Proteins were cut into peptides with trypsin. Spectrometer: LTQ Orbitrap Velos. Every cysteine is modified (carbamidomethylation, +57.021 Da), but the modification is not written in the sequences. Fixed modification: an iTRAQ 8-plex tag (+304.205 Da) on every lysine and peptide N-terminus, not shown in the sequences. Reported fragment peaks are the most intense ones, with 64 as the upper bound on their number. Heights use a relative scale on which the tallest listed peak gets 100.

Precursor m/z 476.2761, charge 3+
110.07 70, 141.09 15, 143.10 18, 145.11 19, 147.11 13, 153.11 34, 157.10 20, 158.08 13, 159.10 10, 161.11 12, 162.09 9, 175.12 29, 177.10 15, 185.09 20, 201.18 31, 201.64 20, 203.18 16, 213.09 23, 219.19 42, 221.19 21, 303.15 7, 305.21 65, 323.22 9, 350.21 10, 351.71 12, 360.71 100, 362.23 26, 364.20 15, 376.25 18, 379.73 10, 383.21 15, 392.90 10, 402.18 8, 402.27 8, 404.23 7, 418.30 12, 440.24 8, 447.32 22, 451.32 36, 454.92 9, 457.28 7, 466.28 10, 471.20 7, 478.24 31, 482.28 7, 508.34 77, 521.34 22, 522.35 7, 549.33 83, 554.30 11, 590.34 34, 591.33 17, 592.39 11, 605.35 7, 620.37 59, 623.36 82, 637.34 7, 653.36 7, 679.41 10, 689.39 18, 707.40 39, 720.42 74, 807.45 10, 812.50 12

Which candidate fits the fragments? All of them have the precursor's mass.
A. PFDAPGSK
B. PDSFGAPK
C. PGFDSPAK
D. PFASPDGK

D, i.e. PFASPDGK. Matches (b and y ions) = 3 for A, 2 for B, 3 for C and 11 for D.

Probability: 0.99
Identified fragments:
157.10,internal-SP-CO
185.09,internal-SP
213.09,internal-PD
305.21,intact tag
351.71,y4-H2O++
360.71,y4++
402.27,b1
404.23,y5++
451.32,y1
508.34,y2
521.34,a2
549.33,b2
605.35,y3-H2O
620.37,b3
623.36,y3
679.41,a4
689.39,b4-H2O
707.40,b4
720.42,y4
807.45,y5